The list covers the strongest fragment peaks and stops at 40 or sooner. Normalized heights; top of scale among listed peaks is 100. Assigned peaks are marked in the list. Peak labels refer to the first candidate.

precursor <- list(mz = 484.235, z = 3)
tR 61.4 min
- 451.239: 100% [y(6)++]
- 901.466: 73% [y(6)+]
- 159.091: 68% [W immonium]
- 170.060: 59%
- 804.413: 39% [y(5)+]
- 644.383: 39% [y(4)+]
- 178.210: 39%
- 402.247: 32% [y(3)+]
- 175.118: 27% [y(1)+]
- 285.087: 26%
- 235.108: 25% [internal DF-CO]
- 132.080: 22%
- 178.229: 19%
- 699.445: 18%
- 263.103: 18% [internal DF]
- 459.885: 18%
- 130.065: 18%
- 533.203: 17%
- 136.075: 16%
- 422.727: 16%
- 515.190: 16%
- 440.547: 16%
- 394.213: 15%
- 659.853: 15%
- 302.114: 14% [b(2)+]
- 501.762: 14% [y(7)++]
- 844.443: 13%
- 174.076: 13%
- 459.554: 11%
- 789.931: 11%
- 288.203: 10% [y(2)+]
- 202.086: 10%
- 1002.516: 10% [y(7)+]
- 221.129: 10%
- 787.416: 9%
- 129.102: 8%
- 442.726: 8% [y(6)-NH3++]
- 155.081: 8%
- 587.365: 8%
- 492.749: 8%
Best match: WDFTPC(cam)K(gg)NLR
Conf.: firm, 99%
Modified residues: carbamidomethylation on C6 and a diglycine remnant of ubiquitin on K7; Elemental formula: C64H95N19O18S; Calculated monoisotopic mass: 1449.6823 Da; Matched intensity: 52%; Bonds covered: 8 of 9; From protein: V-type proton ATPase catalytic subunit A (ATP6V1A, P38606); Location: 133-142; Measured neutral mass: 1449.683 Da

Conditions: Sample species: Homo sapiens. Conditions of this sample: strain: HEK293T; material: cells; genotype: mysterin wild type overexpression; extract: K-ε-GG ubiquitin remnant peptide enrichment. Digestion protease: trypsin. How were the spectra acquired? On Orbitrap Fusion Lumos, using HCD.